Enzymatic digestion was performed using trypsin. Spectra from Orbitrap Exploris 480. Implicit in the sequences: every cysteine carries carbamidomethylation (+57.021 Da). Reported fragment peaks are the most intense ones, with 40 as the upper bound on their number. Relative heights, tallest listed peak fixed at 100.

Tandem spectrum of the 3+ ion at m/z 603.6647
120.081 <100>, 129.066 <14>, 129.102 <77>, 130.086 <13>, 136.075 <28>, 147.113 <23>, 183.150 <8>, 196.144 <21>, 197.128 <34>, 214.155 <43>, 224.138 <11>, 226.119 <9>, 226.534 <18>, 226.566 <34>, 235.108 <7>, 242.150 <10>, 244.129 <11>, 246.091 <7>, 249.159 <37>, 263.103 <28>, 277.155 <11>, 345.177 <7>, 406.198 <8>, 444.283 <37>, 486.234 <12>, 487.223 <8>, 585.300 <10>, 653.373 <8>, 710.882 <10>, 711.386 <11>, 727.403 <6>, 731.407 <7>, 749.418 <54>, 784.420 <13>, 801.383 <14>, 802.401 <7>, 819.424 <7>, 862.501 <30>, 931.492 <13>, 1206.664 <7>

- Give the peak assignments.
  - 147.11: y1 +K
- 444.28: y4 +PSI
- 749.42: y7 +FGT
- 862.50: y8 +L
- 1206.66: y11 +TDK
- 653.37: y12²⁺ +V
- 710.88: y13²⁺ +D
- 784.42: y14²⁺ +F
- 242.15: b2 +QI
- 129.10: y1-H2O
- 130.09: y1-NH3
- 731.41: y7-H2O
- 224.14: b2-H2O
- 486.23: b4-H2O
- 487.22: b4-NH3
- 585.30: b5-H2O
- 801.38: b7-H2O
- 214.16: a2
- 235.11: internal FD-CO
- 244.13: internal DK
- 263.10: internal FD
- 345.18: internal TDK
- 120.08: imm. F
- 711.39: y13²⁺ iso1

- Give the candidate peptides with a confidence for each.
  1. QIFDVTDKLFGTPSIK (0.99)

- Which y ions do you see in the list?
  y1, y4, y7, y8, y11, y12, y13 and y14.

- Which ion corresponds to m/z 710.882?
  m/z 710.882 is assigned as y13²⁺, that is, the last 13 residues (DVTDKLFGTPSIK), charge 2+.

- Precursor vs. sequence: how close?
  Expected m/z 603.6646; deviation +0.1 ppm.

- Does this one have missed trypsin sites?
  The peptide has 1, after K8.